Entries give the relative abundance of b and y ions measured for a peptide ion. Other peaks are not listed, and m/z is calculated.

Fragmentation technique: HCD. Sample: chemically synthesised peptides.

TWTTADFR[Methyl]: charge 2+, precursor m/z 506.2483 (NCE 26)
mz:189.135 | height:10 | label:y(1)+,
mz:288.134 | height:410 | label:b(2)+,
mz:312.161 | height:10 | label:y(5)++,
mz:336.203 | height:260 | label:y(2)+,
mz:389.182 | height:40 | label:b(3)+,
mz:451.230 | height:40 | label:y(3)+,
mz:455.725 | height:20 | label:y(7)++,
mz:522.267 | height:90 | label:y(4)+,
mz:623.315 | height:240 | label:y(5)+,
mz:724.362 | height:999 | label:y(6)+,
mz:910.442 | height:10 | label:y(7)+

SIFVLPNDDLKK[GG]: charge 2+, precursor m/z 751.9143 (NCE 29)
mz:201.123 | height:130 | label:b(2)+,
mz:261.156 | height:50 | label:y(1)+,
mz:348.192 | height:420 | label:b(3)+,
mz:389.251 | height:70 | label:y(2)+,
mz:447.260 | height:270 | label:b(4)+,
mz:472.246 | height:100 | label:y(7)++,
mz:502.335 | height:60 | label:y(3)+,
mz:528.788 | height:60 | label:y(8)++,
mz:560.344 | height:50 | label:b(5)+,
mz:617.362 | height:30 | label:y(4)+,
mz:651.856 | height:40 | label:y(10)++,
mz:846.432 | height:40 | label:y(6)+,
mz:943.484 | height:999 | label:y(7)+,
mz:1056.568 | height:260 | label:y(8)+,
mz:1155.637 | height:70 | label:y(9)+,
mz:1302.705 | height:50 | label:y(10)+

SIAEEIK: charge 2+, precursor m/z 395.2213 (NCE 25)
mz:147.113 | height:30 | label:y(1)+,
mz:201.123 | height:190 | label:b(2)+,
mz:260.197 | height:80 | label:y(2)+,
mz:351.705 | height:30 | label:y(6)++,
mz:389.239 | height:30 | label:y(3)+,
mz:518.282 | height:60 | label:y(4)+,
mz:589.319 | height:999 | label:y(5)+,
mz:702.403 | height:10 | label:y(6)+

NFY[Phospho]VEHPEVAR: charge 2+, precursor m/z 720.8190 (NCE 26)
mz:175.119 | height:130 | label:y(1)+,
mz:246.156 | height:80 | label:y(2)+,
mz:262.119 | height:220 | label:b(2)+,
mz:345.224 | height:70 | label:y(3)+,
mz:468.749 | height:20 | label:y(8)++,
mz:474.267 | height:20 | label:y(4)+,
mz:505.148 | height:290 | label:b(3)+,
mz:571.320 | height:999 | label:y(5)+,
mz:590.263 | height:400 | label:y(9)++,
mz:604.217 | height:200 | label:b(4)+,
mz:663.798 | height:300 | label:y(10)++,
mz:708.379 | height:480 | label:y(6)+,
mz:733.259 | height:130 | label:b(5)+,
mz:837.421 | height:340 | label:y(7)+,
mz:870.318 | height:370 | label:b(6)+,
mz:936.490 | height:330 | label:y(8)+,
mz:1096.414 | height:50 | label:b(8)+,
mz:1179.519 | height:390 | label:y(9)+,
mz:1195.482 | height:70 | label:b(9)+,
mz:1266.519 | height:60 | label:b(10)+

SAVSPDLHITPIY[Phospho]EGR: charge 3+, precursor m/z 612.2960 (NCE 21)
mz:159.076 | height:220 | label:b(2)+,
mz:258.145 | height:160 | label:b(3)+,
mz:345.177 | height:90 | label:b(4)+,
mz:407.678 | height:110 | label:y(6)++,
mz:511.269 | height:20 | label:b(10)++,
mz:583.274 | height:20 | label:y(9)++,
mz:639.816 | height:50 | label:y(10)++,
mz:697.329 | height:30 | label:y(11)++,
mz:717.297 | height:10 | label:y(5)+,
mz:745.856 | height:589 | label:y(12)++,
mz:789.372 | height:999 | label:y(13)++,
mz:814.349 | height:80 | label:y(6)+,
mz:838.906 | height:729 | label:y(14)++,
mz:874.424 | height:20 | label:y(15)++,
mz:915.397 | height:40 | label:y(7)+,
mz:1021.531 | height:20 | label:b(10)+,
mz:1028.481 | height:20 | label:y(8)+

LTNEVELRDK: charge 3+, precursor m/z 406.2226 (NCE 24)
mz:147.113 | height:30 | label:y(1)+,
mz:215.139 | height:120 | label:b(2)+,
mz:262.140 | height:20 | label:y(2)+,
mz:266.166 | height:50 | label:y(4)++,
mz:330.687 | height:20 | label:y(5)++,
mz:380.222 | height:50 | label:y(6)++,
mz:418.241 | height:30 | label:y(3)+,
mz:444.743 | height:80 | label:y(7)++,
mz:458.225 | height:10 | label:b(4)+,
mz:501.764 | height:669 | label:y(8)++,
mz:531.325 | height:80 | label:y(4)+,
mz:535.777 | height:10 | label:b(9)++,
mz:552.288 | height:999 | label:y(9)++,
mz:660.367 | height:180 | label:y(5)+,
mz:759.436 | height:160 | label:y(6)+,
mz:888.479 | height:60 | label:y(7)+

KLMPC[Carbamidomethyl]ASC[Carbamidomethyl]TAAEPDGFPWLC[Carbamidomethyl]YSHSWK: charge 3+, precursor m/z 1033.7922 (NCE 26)
mz:147.113 | height:60 | label:y(1)+,
mz:242.186 | height:30 | label:b(2)+,
mz:333.192 | height:50 | label:y(2)+,
mz:373.227 | height:290 | label:b(3)+,
mz:420.224 | height:110 | label:y(3)+,
mz:540.750 | height:50 | label:y(8)++,
mz:557.283 | height:50 | label:y(4)+,
mz:560.751 | height:60 | label:b(10)++,
mz:596.270 | height:120 | label:b(11)++,
mz:630.310 | height:40 | label:b(5)+,
mz:644.315 | height:100 | label:y(5)+,
mz:660.791 | height:60 | label:b(12)++,
mz:682.316 | height:889 | label:y(10)++,
mz:701.347 | height:50 | label:b(6)+,
mz:755.850 | height:90 | label:y(11)++,
mz:784.361 | height:90 | label:y(12)++,
mz:788.379 | height:60 | label:b(7)+,
mz:795.341 | height:110 | label:b(15)++,
mz:807.378 | height:140 | label:y(6)+,
mz:868.876 | height:80 | label:b(16)++,
mz:890.401 | height:500 | label:y(14)++,
mz:967.409 | height:310 | label:y(7)+,
mz:990.441 | height:80 | label:y(16)++,
mz:1010.442 | height:40 | label:b(18)++,
mz:1025.959 | height:120 | label:y(17)++,
mz:1049.458 | height:90 | label:b(9)+,
mz:1080.493 | height:280 | label:y(8)+,
mz:1120.495 | height:150 | label:b(10)+,
mz:1191.532 | height:240 | label:b(11)+,
mz:1235.533 | height:40 | label:y(21)++,
mz:1266.572 | height:160 | label:y(9)+,
mz:1320.574 | height:779 | label:b(12)+,
mz:1363.625 | height:999 | label:y(10)+,
mz:1364.075 | height:220 | label:y(23)++,
mz:1510.694 | height:30 | label:y(11)+,
mz:1532.654 | height:50 | label:b(14)+,
mz:1567.715 | height:60 | label:y(12)+,
mz:1589.676 | height:80 | label:b(15)+,
mz:1682.742 | height:40 | label:y(13)+,
mz:1736.744 | height:170 | label:b(16)+,
mz:1779.795 | height:220 | label:y(14)+

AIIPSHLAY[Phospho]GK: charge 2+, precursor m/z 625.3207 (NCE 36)
mz:147.113 | height:60 | label:y(1)+,
mz:185.128 | height:979 | label:b(2)+,
mz:204.134 | height:90 | label:y(2)+,
mz:298.213 | height:50 | label:b(3)+,
mz:384.676 | height:500 | label:y(6)++,
mz:428.192 | height:220 | label:y(7)++,
mz:447.164 | height:280 | label:y(3)+,
mz:476.718 | height:879 | label:y(8)++,
mz:518.201 | height:689 | label:y(4)+,
mz:533.260 | height:140 | label:y(9)++,
mz:619.356 | height:30 | label:b(6)+,
mz:631.285 | height:619 | label:y(5)+,
mz:768.344 | height:330 | label:y(6)+,
mz:855.376 | height:300 | label:y(7)+,
mz:952.429 | height:999 | label:y(8)+,
mz:1065.513 | height:80 | label:y(9)+

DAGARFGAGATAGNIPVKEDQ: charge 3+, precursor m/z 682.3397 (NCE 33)
mz:147.076 | height:829 | label:y(1)+,
mz:187.071 | height:80 | label:b(2)+,
mz:244.093 | height:240 | label:b(3)+,
mz:262.103 | height:80 | label:y(2)+,
mz:315.130 | height:40 | label:b(4)+,
mz:358.185 | height:170 | label:y(6)++,
mz:402.193 | height:60 | label:b(9)++,
mz:437.712 | height:80 | label:b(10)++,
mz:471.231 | height:60 | label:b(5)+,
mz:488.236 | height:110 | label:b(11)++,
mz:519.241 | height:370 | label:y(4)+,
mz:523.754 | height:40 | label:b(12)++,
mz:552.265 | height:30 | label:b(13)++,
mz:586.301 | height:40 | label:y(11)++,
mz:618.309 | height:150 | label:y(5)+,
mz:650.331 | height:40 | label:y(13)++,
mz:665.829 | height:80 | label:b(15)++,
mz:715.362 | height:999 | label:y(6)+,
mz:746.358 | height:110 | label:b(8)+,
mz:803.379 | height:150 | label:b(9)+,
mz:874.417 | height:260 | label:b(10)+,
mz:975.464 | height:120 | label:b(11)+,
mz:999.511 | height:50 | label:y(9)+,
mz:1046.501 | height:60 | label:b(12)+,
mz:1103.523 | height:130 | label:b(13)+,
mz:1217.566 | height:250 | label:b(14)+

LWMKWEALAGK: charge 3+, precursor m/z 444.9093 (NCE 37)
mz:147.113 | height:351 | label:y(1)+,
mz:204.134 | height:878 | label:y(2)+,
mz:275.171 | height:999 | label:y(3)+,
mz:300.171 | height:230 | label:b(2)+,
mz:388.255 | height:391 | label:y(4)+,
mz:431.211 | height:13 | label:b(3)+,
mz:451.758 | height:162 | label:y(8)++,
mz:459.293 | height:513 | label:y(5)+,
mz:517.279 | height:40 | label:y(9)++,
mz:588.335 | height:378 | label:y(6)+,
mz:610.318 | height:27 | label:y(10)++,
mz:774.414 | height:607 | label:y(7)+,
mz:902.509 | height:189 | label:y(8)+,
mz:945.465 | height:13 | label:b(7)+,
mz:1033.550 | height:54 | label:y(9)+

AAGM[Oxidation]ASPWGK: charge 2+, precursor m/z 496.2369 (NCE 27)
mz:143.081 | height:400 | label:b(2)+,
mz:147.113 | height:80 | label:y(1)+,
mz:200.103 | height:220 | label:b(3)+,
mz:204.134 | height:320 | label:y(2)+,
mz:347.138 | height:250 | label:b(4)+,
mz:390.214 | height:70 | label:y(3)+,
mz:396.689 | height:240 | label:y(7)++,
mz:418.175 | height:70 | label:b(5)+,
mz:425.200 | height:470 | label:y(8)++,
mz:460.718 | height:290 | label:y(9)++,
mz:487.266 | height:579 | label:y(4)+,
mz:505.208 | height:50 | label:b(6)+,
mz:574.298 | height:539 | label:y(5)+,
mz:645.336 | height:999 | label:y(6)+,
mz:788.340 | height:50 | label:b(8)+,
mz:792.371 | height:150 | label:y(7)+,
mz:849.392 | height:819 | label:y(8)+,
mz:920.429 | height:70 | label:y(9)+

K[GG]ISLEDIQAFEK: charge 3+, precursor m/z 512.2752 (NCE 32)
mz:147.113 | height:480 | label:y(1)+,
mz:276.155 | height:240 | label:y(2)+,
mz:356.229 | height:370 | label:b(2)+,
mz:423.224 | height:300 | label:y(3)+,
mz:443.261 | height:370 | label:b(3)+,
mz:494.261 | height:839 | label:y(4)+,
mz:556.345 | height:390 | label:b(4)+,
mz:622.320 | height:789 | label:y(5)+,
mz:685.388 | height:220 | label:b(5)+,
mz:735.404 | height:170 | label:y(6)+,
mz:800.415 | height:999 | label:b(6)+,
mz:850.430 | height:400 | label:y(7)+,
mz:913.499 | height:150 | label:b(7)+,
mz:979.473 | height:160 | label:y(8)+

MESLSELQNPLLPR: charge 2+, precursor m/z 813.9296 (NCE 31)
mz:175.119 | height:150 | label:y(1)+,
mz:261.090 | height:410 | label:b(2)+,
mz:272.172 | height:999 | label:y(2)+,
mz:348.122 | height:330 | label:b(3)+,
mz:385.256 | height:240 | label:y(3)+,
mz:461.206 | height:30 | label:b(4)+,
mz:595.393 | height:609 | label:y(5)+,
mz:709.436 | height:410 | label:y(6)+,
mz:837.494 | height:569 | label:y(7)+,
mz:950.578 | height:500 | label:y(8)+,
mz:1079.621 | height:380 | label:y(9)+,
mz:1166.653 | height:959 | label:y(10)+,
mz:1279.737 | height:60 | label:y(11)+,
mz:1366.769 | height:270 | label:y(12)+,
mz:1495.812 | height:40 | label:y(13)+